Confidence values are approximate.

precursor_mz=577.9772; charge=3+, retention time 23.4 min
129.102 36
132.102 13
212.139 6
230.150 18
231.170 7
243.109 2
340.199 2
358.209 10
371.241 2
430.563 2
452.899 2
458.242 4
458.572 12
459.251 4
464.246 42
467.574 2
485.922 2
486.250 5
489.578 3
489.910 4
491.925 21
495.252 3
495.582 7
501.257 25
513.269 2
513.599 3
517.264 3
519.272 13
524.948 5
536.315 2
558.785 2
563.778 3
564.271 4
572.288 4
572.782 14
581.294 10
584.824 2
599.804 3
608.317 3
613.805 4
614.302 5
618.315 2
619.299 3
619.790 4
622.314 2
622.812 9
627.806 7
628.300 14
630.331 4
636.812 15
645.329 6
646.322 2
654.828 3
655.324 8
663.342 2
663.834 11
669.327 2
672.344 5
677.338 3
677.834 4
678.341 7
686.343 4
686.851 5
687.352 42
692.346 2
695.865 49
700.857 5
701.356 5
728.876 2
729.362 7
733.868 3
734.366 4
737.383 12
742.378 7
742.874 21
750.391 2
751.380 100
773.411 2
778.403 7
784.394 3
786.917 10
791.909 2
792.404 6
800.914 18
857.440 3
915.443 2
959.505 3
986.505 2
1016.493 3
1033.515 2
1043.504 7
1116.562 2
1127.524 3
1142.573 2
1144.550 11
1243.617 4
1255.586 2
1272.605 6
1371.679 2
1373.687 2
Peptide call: TKQTGEKGRIC[Carbamidomethyl]NQVL [secure, 99%]
Mods: carbamidomethylation on C11 | Monoisotopic mass: 1730.9098 Da | Precursor error: +0.0 ppm | Intensity explained: 37% | Backbone bonds with an ion: 8 of 14 | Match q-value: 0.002 | Protein: Succinate--CoA ligase [ADP-forming] subunit beta, mitochondrial (SUCLA2, Q9P2R7) | Residues: 142-156 | Taxon: Homo sapiens | Measured neutral mass: 1730.910 Da
Fragment matches:
132.102  y1
212.139  b2-18
230.150  b2
231.170  y2
340.199  b3-18
358.209  b3
459.251  b4
628.300  b6-17
630.331  b11^2
678.341  b12-18^2
687.352  b12^2
729.362  y6-17
742.378  b13-18^2
742.874  b13-17^2
751.380  b13^2
773.411  b7
791.909  b14-18^2
792.404  b14-17^2
800.914  b14^2
959.505  y8
1373.687  b12

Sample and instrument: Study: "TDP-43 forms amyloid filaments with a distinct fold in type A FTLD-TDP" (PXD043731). The biological material was derived from Homo sapiens. Proteolytic enzyme: chymotrypsin. The instrument in this experiment was Orbitrap Eclipse; ions were fragmented by HCD.